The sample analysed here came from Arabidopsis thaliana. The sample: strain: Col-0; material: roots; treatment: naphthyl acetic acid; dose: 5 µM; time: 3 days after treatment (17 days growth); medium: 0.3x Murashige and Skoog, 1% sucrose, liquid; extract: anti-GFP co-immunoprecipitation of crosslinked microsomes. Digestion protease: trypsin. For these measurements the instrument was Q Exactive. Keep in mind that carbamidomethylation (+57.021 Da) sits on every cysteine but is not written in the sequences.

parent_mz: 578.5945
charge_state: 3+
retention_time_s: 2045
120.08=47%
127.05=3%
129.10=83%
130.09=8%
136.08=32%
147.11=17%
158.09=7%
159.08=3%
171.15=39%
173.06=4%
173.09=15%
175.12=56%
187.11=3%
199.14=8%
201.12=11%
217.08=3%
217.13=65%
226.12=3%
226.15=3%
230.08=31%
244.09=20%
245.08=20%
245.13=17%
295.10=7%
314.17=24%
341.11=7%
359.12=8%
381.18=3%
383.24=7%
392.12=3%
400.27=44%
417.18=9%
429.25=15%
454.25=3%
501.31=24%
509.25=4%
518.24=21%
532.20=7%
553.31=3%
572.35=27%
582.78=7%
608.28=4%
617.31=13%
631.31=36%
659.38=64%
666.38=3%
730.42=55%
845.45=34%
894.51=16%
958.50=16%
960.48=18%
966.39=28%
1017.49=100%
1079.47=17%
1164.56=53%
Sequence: GGDENPFGDDASATPKR - 99%
Error: -2.1 ppm | Matched intensity: 67% | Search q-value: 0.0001 | Neutral mass: 1732.762 Da | Residues the ladder does not order: G1-D3, P15-K16
Identified fragments: 1017.49 y_10; 217.13 int(PF-CO); 659.38 y_6; 175.12 y_1; 730.42 y_7; 1164.56 y_11; 120.08 imm(F); 400.27 y_3; 631.31 y_12 2+; 845.45 y_8; 230.08 b_3; 572.35 y_5; 501.31 y_4; 245.08 int(DE); 244.09 int(EN); 960.48 y_9; 245.13 int(PF); 173.09 int(AT); 417.18 int(PFGD); 359.12 b_4; 532.20 int(PFGDD); 158.09 y_1-NH3; 582.78 y_11 2+; 383.24 y_3-NH3; 341.11 b_4-H2O; 509.25 y_10 2+; 173.06 int(GD); 217.08 int(DE-CO); 159.08 int(AS); 226.15 int(PK)
Likely co-fragmented peptide: VVDLIVHM[Oxidation]SK (2+, m/z 578.82): 147.11 y_1; 199.14 b_2; 314.17 b_3; 381.18 y_3; 518.24 y_4; 958.50 y_8